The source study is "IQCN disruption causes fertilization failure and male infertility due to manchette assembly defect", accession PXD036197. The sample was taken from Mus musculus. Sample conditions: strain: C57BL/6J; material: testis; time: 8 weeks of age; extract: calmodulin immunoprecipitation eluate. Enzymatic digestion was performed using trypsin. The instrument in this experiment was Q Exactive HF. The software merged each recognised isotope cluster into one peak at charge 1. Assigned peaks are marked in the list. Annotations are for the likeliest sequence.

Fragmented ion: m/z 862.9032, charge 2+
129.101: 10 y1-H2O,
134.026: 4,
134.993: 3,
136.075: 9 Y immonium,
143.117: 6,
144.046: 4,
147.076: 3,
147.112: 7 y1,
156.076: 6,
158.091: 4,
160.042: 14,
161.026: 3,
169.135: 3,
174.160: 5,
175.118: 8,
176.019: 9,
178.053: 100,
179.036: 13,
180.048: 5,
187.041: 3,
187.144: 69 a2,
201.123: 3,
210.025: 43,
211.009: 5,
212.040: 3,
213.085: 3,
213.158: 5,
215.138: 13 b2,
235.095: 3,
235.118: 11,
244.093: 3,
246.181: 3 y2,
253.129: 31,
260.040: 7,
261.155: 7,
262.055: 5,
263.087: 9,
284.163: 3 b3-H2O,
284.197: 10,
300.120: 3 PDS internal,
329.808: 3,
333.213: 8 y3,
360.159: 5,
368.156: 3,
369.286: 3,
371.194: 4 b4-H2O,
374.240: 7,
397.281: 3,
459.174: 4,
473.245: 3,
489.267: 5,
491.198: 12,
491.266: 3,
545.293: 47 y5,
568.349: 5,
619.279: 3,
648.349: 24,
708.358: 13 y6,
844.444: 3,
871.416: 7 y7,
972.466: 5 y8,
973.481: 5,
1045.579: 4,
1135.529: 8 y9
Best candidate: TISSGGSYTYYPDSVK (confident)
Modified residues: none
Formula: C77H113N17O28
Theoretical neutral mass: 1723.7941 Da
Error: -1.3 ppm
Share of listed intensity explained: 33%
Bonds covered: 9 of 15
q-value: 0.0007
Neutral mass: 1723.792 Da
Specificity: one end was not made by the enzyme